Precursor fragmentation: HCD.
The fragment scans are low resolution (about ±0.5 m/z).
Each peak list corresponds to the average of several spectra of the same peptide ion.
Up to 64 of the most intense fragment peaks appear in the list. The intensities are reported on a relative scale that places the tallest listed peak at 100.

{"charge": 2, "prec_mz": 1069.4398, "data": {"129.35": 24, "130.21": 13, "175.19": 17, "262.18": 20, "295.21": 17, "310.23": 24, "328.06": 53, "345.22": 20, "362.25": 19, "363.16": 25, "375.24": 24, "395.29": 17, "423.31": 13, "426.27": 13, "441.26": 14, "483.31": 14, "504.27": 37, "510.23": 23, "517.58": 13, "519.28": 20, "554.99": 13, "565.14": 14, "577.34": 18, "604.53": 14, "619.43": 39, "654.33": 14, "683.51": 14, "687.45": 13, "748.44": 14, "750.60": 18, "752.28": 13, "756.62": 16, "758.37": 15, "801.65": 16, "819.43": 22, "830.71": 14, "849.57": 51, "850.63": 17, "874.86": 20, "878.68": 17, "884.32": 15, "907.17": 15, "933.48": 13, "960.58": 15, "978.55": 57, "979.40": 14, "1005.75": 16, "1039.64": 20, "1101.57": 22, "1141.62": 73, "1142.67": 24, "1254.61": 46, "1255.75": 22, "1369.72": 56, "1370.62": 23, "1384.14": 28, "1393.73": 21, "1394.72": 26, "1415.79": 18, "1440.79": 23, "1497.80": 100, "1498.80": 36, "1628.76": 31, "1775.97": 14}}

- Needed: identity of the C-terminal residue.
  R, arginine.

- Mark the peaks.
  175.19 = y1; 262.18 = y2; 345.22 = b3-18; 363.16 = b3; 375.24 = y3; 504.27 = y4; 510.23 = b4; 619.43 = y5; 748.44 = y6; 752.28 = b7-17; 849.57 = y7; 850.63 = y7 iso1; 884.32 = b8; 960.58 = y8-18; 978.55 = y8; 979.40 = y8 iso1; 1141.62 = y9; 1142.67 = y9 iso1; 1254.61 = y10; 1255.75 = y10 iso1; 1369.72 = y11; 1370.62 = y11 iso1; 1440.79 = y12; 1497.80 = y13; 1498.80 = y13 iso1; 1628.76 = y14; 1775.97 = y15

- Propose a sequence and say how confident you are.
  1. NTM[+15.9949]M[+15.9949]MGADLYETEDEISR	0.98

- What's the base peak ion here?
  Identity of m/z 1497.80: y13 - the last 13 residues (GADLYETEDEISR), charge 1+.

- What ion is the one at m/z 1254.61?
  m/z 1254.61 is due to y10, that is, the last 10 residues (LYETEDEISR), charge 1+.

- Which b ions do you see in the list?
  b3, b4 and b8.